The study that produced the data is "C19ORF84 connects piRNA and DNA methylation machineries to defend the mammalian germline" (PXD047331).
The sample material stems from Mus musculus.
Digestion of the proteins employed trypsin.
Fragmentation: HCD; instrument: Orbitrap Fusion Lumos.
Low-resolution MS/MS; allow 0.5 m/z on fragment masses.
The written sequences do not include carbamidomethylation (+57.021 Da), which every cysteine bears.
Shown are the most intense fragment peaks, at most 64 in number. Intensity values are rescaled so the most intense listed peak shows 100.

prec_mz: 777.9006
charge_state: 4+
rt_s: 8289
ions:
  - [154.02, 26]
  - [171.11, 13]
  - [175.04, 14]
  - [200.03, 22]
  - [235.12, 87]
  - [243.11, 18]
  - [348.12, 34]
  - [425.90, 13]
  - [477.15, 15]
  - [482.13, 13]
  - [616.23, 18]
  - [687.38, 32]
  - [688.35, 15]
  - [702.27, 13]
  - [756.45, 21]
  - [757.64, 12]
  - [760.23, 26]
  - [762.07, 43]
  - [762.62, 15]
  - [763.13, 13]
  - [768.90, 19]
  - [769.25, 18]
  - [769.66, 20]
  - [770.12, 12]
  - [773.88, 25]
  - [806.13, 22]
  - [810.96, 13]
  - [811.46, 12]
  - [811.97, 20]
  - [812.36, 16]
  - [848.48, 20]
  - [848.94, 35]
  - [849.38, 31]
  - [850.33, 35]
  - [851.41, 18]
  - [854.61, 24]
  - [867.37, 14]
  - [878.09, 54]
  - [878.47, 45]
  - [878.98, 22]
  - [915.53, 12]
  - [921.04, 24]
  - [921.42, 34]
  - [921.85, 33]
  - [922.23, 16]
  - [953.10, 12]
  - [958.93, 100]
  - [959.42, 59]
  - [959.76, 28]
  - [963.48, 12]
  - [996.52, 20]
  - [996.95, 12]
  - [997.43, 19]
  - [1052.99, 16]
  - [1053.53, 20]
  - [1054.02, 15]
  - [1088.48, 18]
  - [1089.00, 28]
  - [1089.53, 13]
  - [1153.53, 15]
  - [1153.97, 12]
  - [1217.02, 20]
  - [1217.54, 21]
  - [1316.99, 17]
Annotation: 175.04 (y1 +R); 616.23 (y5); 687.38 (y6 +A); 850.33 (y7 +Y); 425.90 (y7++); 963.48 (y8 +L); 810.96 (y14++); 867.37 (y15++ +L); 996.52 (y17++ +EE); 1053.53 (y18++ +L); 1089.00 (y19++ +A); 1153.53 (y20++ +E); 769.25 (y20+++); 1217.54 (y21++ +Q); 811.97 (y21+++); 854.61 (y22+++ +Q); 1316.99 (y23++ +A); 878.09 (y23+++); 958.93 (y25+++ +LE); 235.12 (b2 +SM[Oxidation]); 348.12 (b3 +L); 477.15 (b4 +E); 688.35 (y6 M+1); 851.41 (y7 M+1)
Assignment: SM[Oxidation]LEAQQEALEELKLESAELYAEAIKR 0.99
Modifications: oxidation on M2 | Chemical formula: C134H222N34O48S | Calculated mass: 3107.5696 Da | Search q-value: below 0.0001 | Source protein: Large ribosomal subunit protein mL40 (Mrpl40, Q9Z2Q5) | Location: 138-164 | Species: Mus musculus | Measured neutral mass: 3107.573 Da | Order not fixed by the main ion series: S1-M2, K14-E19, E23-K26